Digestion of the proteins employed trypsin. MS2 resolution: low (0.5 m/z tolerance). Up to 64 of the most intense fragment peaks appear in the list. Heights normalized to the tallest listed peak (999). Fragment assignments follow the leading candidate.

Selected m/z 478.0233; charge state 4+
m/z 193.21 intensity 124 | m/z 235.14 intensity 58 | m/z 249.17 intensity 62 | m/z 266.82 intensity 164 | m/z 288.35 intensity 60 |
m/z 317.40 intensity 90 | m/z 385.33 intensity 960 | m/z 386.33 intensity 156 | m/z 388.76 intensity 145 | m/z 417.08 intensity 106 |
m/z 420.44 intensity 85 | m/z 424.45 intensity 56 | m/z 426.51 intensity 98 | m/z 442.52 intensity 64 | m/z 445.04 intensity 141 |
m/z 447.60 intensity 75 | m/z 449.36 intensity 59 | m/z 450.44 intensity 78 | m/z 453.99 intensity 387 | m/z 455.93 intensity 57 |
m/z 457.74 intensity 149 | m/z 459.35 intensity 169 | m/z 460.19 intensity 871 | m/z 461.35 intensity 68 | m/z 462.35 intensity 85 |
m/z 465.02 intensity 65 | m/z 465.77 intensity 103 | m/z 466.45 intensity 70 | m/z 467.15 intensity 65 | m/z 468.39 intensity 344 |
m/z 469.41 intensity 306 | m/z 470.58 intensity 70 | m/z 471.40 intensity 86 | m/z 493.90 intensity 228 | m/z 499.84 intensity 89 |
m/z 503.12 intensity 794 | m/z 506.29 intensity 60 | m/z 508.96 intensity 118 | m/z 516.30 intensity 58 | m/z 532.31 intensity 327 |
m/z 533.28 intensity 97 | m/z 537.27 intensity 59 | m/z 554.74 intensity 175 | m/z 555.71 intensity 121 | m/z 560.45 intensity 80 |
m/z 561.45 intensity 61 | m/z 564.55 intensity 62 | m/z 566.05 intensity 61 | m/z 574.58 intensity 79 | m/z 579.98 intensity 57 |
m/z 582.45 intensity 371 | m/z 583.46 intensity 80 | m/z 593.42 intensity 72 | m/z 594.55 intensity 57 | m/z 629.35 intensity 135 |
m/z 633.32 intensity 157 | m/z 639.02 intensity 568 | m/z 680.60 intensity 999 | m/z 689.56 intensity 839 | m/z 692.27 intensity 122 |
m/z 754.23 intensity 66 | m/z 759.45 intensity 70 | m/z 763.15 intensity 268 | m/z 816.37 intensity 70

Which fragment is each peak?
288.35 is y2 +IR, 385.33 is y3 +P, 193.21 is y3^2, 532.31 is y4 +F, 266.82 is y4^2, 633.32 is y5 +T, 317.40 is y5^2, 582.45 is b10^2, 388.76 is b10^3, 639.02 is b11^2 +I, 426.51 is b11^3, 689.56 is b12^2 +T, 460.19 is b12^3, 763.15 is b13^2 +F, 506.29 is b5-17, 680.60 is b12-18^2, 508.96 is b9-18^2 or b13^3, 386.33 is y3 M+1, 533.28 is y4 M+1

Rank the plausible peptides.
1. IIKPANHM(+15.99)IEITFPIR [high]

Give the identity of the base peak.
m/z: 680.60 | Ion: b12-18^2 | Description: the first 12 residues (IIKPANHMIEIT), charge 2+ after loss of water